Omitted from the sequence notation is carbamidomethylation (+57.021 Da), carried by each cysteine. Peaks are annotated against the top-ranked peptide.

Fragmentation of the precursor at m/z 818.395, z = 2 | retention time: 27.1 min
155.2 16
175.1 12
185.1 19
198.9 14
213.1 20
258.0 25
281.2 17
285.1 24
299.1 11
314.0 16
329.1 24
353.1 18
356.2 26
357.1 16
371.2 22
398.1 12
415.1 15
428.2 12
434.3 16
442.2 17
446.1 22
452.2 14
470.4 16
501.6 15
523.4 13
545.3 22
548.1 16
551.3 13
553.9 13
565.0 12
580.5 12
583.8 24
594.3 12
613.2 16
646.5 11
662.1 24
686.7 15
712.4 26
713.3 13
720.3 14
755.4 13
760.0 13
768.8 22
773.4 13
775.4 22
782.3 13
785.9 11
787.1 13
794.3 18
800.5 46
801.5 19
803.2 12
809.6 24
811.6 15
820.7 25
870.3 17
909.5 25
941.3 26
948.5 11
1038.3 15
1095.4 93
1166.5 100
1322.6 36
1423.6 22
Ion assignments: 155.2 [y1+ +K[Label:13C(6)15N(2)]] | 434.3 [y4+ +HAA] | 594.3 [y5+ +C] | 794.3 [y7+ +AE] | 909.5 [y8+ +D] | 1038.3 [y9+ +E] | 1095.4 [y10+ +G] | 1166.5 [y11+ +A] | 583.8 [y11++] | 1322.6 [y13+ +GV] | 1423.6 [y14+ +T] | 712.4 [y14++] | 768.8 [y15++ +L] | 213.1 [b2+ +VL] | 371.2 [b4+ +TG] | 470.4 [b5+ +V] | 353.1 [b4-H2O+] | 452.2 [b5-H2O+] | 523.4 [b6-H2O+] | 185.1 [a2+] | 442.2 [a5+] | 809.6 [precursor-H2O++]
Putative peptide: VLTGVAGEDAECHAAK[Label:13C(6)15N(2)] (99%)
Monoisotopic mass: 1634.7814 Da; Matched intensity: 45%; Backbone bonds with an ion: 12 of 15; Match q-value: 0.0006; Protein's organism: Homo sapiens; Neutral mass: 1634.775 Da

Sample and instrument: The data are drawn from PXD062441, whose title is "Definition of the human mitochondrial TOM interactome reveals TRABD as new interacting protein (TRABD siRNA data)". Sample organism: Homo sapiens. Sample details: strain: HEK293 Flp-In T-REx; material: whole cell lysate; medium: SILAC DMEM high glucose with 10% dialyzed FBS; time: 72 h after siRNA transfection; silac mix: TRABD siRNA versus non-targeting siRNA. The digesting enzyme was trypsin. How were the spectra acquired? On Orbitrap Ascend, using HCD. Fragment m/z values are accurate only to about 0.5.